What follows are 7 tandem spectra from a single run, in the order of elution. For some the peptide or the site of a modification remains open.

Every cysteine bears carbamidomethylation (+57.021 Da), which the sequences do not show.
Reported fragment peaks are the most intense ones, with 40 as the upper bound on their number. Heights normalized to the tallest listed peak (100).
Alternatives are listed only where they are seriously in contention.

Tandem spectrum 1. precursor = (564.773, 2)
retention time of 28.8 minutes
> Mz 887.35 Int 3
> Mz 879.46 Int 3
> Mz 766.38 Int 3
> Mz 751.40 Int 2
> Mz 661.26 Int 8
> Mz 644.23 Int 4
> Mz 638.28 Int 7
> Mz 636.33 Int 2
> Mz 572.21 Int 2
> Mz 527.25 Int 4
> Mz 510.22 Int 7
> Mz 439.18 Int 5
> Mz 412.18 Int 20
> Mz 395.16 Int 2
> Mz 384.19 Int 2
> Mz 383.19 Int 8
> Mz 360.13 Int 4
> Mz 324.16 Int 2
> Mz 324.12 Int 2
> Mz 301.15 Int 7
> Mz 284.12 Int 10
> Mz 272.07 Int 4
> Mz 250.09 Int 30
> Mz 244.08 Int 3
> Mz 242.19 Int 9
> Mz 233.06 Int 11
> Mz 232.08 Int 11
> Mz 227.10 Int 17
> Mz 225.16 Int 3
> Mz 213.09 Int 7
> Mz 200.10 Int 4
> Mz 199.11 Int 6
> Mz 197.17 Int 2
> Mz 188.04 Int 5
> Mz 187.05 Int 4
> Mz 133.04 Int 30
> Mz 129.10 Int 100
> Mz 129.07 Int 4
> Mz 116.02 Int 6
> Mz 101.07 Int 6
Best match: no peptide assigned

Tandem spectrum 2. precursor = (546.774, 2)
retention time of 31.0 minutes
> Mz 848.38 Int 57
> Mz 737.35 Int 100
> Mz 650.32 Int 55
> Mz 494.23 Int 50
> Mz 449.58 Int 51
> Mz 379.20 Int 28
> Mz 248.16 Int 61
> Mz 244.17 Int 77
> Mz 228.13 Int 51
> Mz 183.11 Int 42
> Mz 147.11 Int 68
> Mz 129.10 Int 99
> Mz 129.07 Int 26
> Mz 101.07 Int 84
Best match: GAVQSGVDMTK (prob. 99%)
Calculated monoisotopic mass: 1091.5281 Da | Matched intensity: 80%
Annotation: 147.11 (y1) | 248.16 (y2) | 379.20 (y3) | 494.23 (y4) | 650.32 (y6) | 737.35 (y7) | 129.07 (b2) | 228.13 (b3) | 129.10 (y1-H2O) | 848.38 (y8-NH3) | 101.07 (a2)

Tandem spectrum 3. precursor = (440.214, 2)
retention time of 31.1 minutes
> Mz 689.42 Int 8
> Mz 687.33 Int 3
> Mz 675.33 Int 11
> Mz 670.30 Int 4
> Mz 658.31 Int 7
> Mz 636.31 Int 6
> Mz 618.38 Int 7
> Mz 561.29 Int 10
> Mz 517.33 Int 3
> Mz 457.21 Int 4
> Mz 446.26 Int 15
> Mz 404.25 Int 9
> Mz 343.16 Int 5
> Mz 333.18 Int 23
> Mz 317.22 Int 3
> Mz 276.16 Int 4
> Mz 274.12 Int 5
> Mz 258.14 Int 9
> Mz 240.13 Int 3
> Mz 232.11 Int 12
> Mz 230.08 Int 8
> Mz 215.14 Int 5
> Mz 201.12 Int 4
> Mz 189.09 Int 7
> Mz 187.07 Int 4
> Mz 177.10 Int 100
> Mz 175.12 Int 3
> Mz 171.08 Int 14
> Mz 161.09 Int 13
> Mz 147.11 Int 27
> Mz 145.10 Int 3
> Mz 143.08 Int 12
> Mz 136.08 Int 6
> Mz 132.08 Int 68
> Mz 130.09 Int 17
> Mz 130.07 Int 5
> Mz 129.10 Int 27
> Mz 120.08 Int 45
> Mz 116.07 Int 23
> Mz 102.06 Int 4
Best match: no peptide assigned

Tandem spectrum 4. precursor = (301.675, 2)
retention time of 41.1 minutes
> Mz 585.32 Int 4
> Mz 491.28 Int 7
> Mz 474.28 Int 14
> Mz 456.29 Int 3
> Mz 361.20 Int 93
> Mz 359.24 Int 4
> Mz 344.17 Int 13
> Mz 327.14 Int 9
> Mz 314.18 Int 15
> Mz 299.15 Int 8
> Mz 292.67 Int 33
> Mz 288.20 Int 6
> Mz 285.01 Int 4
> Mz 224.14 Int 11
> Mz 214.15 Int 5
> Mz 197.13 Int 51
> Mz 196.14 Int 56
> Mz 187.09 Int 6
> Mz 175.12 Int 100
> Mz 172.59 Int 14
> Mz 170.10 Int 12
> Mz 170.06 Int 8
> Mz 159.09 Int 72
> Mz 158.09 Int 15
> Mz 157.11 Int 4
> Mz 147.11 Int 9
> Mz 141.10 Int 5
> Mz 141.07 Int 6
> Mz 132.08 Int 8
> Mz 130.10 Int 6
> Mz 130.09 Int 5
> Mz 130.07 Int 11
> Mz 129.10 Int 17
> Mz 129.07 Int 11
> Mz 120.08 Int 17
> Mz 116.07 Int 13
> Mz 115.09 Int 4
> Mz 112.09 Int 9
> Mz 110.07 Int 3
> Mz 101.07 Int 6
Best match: unknown

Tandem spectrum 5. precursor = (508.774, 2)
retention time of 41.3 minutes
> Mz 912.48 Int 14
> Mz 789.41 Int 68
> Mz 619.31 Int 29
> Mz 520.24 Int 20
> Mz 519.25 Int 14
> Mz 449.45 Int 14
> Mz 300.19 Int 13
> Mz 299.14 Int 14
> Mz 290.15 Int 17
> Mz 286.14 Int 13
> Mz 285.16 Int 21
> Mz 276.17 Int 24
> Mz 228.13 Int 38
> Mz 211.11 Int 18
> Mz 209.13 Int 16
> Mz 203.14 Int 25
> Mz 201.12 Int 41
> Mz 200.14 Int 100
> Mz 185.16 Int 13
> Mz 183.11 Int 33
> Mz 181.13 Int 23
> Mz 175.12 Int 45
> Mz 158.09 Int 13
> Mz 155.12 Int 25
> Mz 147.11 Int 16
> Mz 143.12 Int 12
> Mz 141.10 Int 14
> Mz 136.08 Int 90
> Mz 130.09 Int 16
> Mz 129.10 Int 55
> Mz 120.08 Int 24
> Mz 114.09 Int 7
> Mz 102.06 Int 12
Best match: NLGLVTEDR (prob. 99%)
Calculated monoisotopic mass: 1015.5298 Da | Matched intensity: 51%
Annotation: 175.12 (y1) | 290.15 (y2) | 520.24 (y4) | 619.31 (y5) | 789.41 (y7) | 228.13 (b2) | 285.16 (b3) | 158.09 (y1-NH3) | 211.11 (b2-NH3) | 200.14 (a2) | 183.11 (internal-VT-H2O) | 201.12 (internal-VT) | 102.06 (immonium E)

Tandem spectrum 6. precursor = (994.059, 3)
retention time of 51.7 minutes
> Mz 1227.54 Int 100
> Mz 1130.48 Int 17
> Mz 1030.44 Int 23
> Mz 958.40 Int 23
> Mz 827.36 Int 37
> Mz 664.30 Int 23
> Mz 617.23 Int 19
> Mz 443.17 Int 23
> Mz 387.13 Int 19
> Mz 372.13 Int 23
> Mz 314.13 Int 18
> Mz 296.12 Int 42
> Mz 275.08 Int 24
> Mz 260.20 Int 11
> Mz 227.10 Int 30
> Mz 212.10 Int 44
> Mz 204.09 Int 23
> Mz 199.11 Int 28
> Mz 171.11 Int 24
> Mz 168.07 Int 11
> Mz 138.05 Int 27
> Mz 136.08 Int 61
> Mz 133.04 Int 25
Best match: SSPNCAPECNCPESYPTAMYCDELK (prob. 90%)
Calculated monoisotopic mass: 2979.1490 Da | Matched intensity: 88%
Annotation: 260.20 (y2) | 664.30 (y5) | 827.36 (y6) | 958.40 (y7) | 1130.48 (y9) | 1227.54 (y10) | 617.23 (b6) | 171.11 (internal-PT-CO) | 199.11 (internal-PT) | 212.10 (internal-PN) | 227.10 (internal-PE) | 275.08 (internal-NC) | 296.12 (internal-PES-H2O) | 314.13 (internal-PES) | 372.13 (internal-PNC) | 387.13 (internal-PEC) | 443.17 (internal-PNCA) | 133.04 (immonium C(cam)) | 136.08 (immonium Y)

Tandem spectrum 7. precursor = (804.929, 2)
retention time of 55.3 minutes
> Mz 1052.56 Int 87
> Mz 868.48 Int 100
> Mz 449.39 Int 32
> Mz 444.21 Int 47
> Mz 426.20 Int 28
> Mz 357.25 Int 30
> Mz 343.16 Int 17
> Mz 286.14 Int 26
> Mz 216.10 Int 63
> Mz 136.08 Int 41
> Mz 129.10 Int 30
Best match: TGGLDLPSPPTDTPLK (prob. 90%)
Calculated monoisotopic mass: 1607.8407 Da | Matched intensity: 85%
Annotation: 357.25 (y3) | 868.48 (y8) | 1052.56 (y10) | 216.10 (b3) | 444.21 (b5) | 129.10 (y1-H2O) | 426.20 (b5-H2O) | 286.14 (internal-GLD) | 343.16 (internal-GGLD)

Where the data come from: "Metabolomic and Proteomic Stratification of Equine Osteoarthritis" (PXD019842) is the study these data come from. The sample under study is from Equus caballus. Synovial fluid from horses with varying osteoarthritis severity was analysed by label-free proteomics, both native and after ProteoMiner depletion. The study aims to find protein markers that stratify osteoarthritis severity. Cleavage enzyme: trypsin. Recorded on Q Exactive.